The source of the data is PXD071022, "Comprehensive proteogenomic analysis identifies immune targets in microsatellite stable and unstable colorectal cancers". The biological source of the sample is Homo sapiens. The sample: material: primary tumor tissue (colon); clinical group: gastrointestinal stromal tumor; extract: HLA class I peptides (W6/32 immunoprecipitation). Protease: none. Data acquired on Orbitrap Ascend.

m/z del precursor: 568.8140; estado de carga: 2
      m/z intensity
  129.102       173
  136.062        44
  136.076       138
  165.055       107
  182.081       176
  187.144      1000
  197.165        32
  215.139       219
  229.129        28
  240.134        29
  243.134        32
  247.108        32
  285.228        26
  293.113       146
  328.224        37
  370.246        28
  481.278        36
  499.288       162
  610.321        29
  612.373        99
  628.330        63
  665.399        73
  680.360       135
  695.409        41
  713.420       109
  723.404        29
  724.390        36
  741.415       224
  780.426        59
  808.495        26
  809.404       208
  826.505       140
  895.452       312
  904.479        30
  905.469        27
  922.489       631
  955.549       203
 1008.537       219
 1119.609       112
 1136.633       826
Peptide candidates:
1. TLLEKQLEY | 0.99
Chemical formula: C52H85N11O17
Monoisotopic mass: 1135.6125 Da
Mass error: +0.8 ppm
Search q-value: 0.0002
Neutral mass: 1135.613 Da
Marked peaks: y1 = 182.08; y5 = 680.36; y6 = 809.40; y7 = 922.49; b2 = 215.14; b3 = 328.22; b6 = 713.42; b7 = 826.51; b8 = 955.55; y2-H2O = 293.11; y7-H2O = 904.48; y7-NH3 = 905.47; b6-H2O = 695.41; b7-H2O = 808.50; a2 = 187.14; int(LE) = 243.13; int(KQL) = 370.25; int(LEKQ) = 499.29; imm Y = 136.08
Apparently also in the isolation window: KIDDTIRYL, charge 2, m/z 568.82; its peaks: y5 = 665.40; y6 = 780.43; y7 = 895.45; y8 = 1008.54